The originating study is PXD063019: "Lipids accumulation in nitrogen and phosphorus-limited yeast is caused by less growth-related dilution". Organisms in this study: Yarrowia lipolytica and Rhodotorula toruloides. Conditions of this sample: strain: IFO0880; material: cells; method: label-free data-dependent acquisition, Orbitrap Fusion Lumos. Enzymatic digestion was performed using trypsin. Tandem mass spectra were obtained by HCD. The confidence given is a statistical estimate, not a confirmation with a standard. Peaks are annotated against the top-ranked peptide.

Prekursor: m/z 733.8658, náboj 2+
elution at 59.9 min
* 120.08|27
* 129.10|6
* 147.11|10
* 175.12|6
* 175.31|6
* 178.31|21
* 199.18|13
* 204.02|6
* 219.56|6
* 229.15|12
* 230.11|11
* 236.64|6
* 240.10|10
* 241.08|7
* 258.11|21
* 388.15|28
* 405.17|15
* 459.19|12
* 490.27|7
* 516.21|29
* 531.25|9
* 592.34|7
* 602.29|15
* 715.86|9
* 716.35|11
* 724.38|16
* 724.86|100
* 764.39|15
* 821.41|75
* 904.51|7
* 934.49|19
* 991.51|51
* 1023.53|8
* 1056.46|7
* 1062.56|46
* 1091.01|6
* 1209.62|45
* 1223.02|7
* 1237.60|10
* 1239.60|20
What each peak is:
147.11: y1 +K
592.34: y5
764.39: y7 +GD
821.41: y8 +G
934.49: y9 +L
991.51: y10 +G
1062.56: y11 +A
1209.62: y12 +F
258.11: b2 +QE
405.17: b3 +F
129.10: y1-H2O
229.15: y2-NH3
240.10: b2-H2O
241.08: b2-NH3
388.15: b3-NH3
459.19: b4-NH3
516.21: b5-NH3
1056.46: b11-H2O
230.11: a2
724.86: precursor-H2O 2+
120.08: F immonium
Rank 1: QEFAGLGGDAQFVK
Probability: 0.99
Competing matches: nothing close
Calculated mass: 1465.7201 Da | Precursor error: -2.1 ppm | Share of listed intensity explained: 75% | Cleavages seen: 8 of 13 | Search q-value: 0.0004 | Precursor neutral mass: 1465.717 Da | Order taken from the database: Q1-E2, G8-D9, A10-V13